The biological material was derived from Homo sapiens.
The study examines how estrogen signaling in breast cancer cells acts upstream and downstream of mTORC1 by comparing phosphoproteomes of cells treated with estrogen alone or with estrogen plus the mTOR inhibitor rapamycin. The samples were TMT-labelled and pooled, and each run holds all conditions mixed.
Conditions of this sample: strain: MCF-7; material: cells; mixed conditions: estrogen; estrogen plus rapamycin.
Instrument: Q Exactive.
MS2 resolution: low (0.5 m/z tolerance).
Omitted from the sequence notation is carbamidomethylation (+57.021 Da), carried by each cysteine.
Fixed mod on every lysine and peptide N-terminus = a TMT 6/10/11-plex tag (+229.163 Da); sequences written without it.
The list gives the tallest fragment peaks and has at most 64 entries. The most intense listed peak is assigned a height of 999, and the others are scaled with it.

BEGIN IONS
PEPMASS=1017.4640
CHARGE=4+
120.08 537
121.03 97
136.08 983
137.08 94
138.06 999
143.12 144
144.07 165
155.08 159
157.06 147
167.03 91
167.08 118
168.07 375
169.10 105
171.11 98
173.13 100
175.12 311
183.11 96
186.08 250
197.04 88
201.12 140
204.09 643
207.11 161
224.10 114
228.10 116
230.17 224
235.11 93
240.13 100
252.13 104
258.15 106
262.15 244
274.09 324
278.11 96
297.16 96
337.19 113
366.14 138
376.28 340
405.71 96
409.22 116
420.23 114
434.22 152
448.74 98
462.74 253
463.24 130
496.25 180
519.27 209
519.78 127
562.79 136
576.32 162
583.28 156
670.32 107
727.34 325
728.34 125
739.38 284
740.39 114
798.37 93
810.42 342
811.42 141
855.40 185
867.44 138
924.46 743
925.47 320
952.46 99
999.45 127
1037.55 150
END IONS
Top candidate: none found
Precursor neutral mass: 4065.827 Da